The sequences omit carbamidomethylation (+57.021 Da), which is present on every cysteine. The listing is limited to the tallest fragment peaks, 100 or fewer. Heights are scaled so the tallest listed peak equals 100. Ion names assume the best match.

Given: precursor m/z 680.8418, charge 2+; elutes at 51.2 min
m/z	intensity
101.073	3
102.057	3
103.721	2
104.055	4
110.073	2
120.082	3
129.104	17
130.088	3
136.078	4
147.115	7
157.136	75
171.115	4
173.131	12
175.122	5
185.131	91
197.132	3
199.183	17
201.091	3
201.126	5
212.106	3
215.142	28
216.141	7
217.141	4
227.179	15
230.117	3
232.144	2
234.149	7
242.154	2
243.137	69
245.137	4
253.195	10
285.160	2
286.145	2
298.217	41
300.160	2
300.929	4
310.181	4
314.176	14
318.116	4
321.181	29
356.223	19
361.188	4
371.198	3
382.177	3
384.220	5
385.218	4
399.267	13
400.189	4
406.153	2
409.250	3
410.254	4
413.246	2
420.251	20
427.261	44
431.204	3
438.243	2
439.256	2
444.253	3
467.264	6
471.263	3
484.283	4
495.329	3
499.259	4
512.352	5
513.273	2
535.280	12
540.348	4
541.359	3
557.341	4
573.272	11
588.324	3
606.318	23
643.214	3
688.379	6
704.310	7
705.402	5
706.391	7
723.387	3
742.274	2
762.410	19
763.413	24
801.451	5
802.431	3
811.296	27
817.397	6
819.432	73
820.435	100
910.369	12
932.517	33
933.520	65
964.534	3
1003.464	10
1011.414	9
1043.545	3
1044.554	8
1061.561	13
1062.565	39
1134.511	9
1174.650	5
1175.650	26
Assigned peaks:
* 175.122 = y(1)
* 232.144 = y(2)
* 361.188 = y(3)
* 573.272 = y(5)
* 704.310 = y(6)
* 817.397 = y(7)
* 1003.464 = y(9)
* 1134.511 = y(10)
* 227.179 = b(2)
* 199.183 = a(2)
* 102.057 = E immonium
* 104.055 = M immonium
First choice: ILMGEIMPDEGR - fairly confident
Formula: C57H97N15O19S2 | Mass error: +12.0 ppm | Bond coverage: 8 of 11
Likely also present: AILELGGVADVSSK (2+), giving y(1) 147.115, b(2) 185.131, y(2) 234.149, b(3) 298.217, y(3) 321.181, y(4) 420.251, b(4) 427.261, y(5) 535.280, b(5) 540.348, y(6) 606.318, y(8) 762.410, y(9) 819.432, y(10) 932.517, y(11) 1061.561, y(12) 1174.650

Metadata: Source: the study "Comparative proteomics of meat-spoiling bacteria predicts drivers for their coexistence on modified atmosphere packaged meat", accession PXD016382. The sample: material: bacterial cells; medium: meat simulation medium; time: exponential growth phase. Peptides were produced with trypsin as the protease. The fragmentation method was HCD, and the measurements were made on Q Exactive HF-X.